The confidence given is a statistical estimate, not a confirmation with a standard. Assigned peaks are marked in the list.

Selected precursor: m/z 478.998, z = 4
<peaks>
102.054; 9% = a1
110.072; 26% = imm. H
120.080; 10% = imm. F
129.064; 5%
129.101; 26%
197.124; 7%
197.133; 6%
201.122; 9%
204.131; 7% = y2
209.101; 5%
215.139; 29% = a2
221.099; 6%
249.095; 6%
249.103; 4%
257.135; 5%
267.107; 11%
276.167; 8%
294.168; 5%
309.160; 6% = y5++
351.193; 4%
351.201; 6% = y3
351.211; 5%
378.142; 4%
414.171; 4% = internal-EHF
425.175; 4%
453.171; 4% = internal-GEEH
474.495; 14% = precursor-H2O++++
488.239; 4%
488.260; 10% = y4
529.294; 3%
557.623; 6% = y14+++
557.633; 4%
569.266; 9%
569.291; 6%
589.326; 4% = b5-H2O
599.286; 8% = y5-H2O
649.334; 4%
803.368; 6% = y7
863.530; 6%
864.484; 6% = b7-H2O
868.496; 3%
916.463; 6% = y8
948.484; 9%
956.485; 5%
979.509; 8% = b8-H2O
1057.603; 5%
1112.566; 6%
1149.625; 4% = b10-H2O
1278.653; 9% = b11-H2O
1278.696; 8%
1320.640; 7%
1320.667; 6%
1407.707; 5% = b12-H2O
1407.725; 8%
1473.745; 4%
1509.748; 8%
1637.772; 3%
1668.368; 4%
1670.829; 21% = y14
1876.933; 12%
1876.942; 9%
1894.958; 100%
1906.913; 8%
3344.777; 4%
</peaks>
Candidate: EIAHRFKDLGEEHFKG
Match confidence: highly likely
Chemical formula: C86H129N25O25
Share of listed intensity explained: 36%
Cleavages seen: 7 of 15
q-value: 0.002
Organism: Bos taurus

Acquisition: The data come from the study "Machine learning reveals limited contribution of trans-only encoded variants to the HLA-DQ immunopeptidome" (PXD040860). Derived from Homo sapiens. Experimental condition: run type: fraction series; strain: IHW09093; material: HLA-homozygous B lymphoblastoid cells; medium: RPMI with 15% fetal bovine serum and sodium pyruvate; extract: HLA-DQ-bound peptides (SPVL3 antibody affinity eluate); fraction: RP-HPLC fraction 19. The peptides under study were measured in the absence of a protease digestion step. The mass spectrometer used for acquisition was TripleTOF 5600.